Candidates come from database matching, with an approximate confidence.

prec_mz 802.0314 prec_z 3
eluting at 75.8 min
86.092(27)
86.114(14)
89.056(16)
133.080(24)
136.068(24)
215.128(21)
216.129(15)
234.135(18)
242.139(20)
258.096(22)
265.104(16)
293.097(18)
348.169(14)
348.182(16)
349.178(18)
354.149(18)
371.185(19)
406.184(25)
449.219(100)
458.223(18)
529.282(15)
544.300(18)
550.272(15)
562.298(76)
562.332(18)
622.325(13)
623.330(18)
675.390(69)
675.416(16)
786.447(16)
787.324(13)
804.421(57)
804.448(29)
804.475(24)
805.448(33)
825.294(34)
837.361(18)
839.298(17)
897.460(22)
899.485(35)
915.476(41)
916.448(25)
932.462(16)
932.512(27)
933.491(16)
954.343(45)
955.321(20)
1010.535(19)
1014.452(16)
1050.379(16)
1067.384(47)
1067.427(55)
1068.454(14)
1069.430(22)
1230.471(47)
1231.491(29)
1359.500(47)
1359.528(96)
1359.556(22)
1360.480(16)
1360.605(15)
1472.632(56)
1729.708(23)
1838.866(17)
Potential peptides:
- N[Deamidated]DDNIDHEIYELQEILTNSK (prob. 80%)
- NDDN[Deamidated]IDHEIYELQEILTNSK (prob. 15%)
Measured neutral mass: 2403.072 Da
Assignments for the first candidate: b11 1359.528 | b12 1472.632 | b9 1067.427 | b10 1230.471 | b8 954.343 | y8-NH3 915.476 | b7 825.294 | y7 804.448 | y8 932.512 | y15^2+ 916.448 | b14 1729.708 | y5-H2O 544.300 | y7-H2O 786.447 | y3 348.182 | y6 675.416

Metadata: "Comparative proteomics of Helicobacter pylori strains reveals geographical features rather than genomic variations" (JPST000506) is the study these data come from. For digestion, trypsin was used.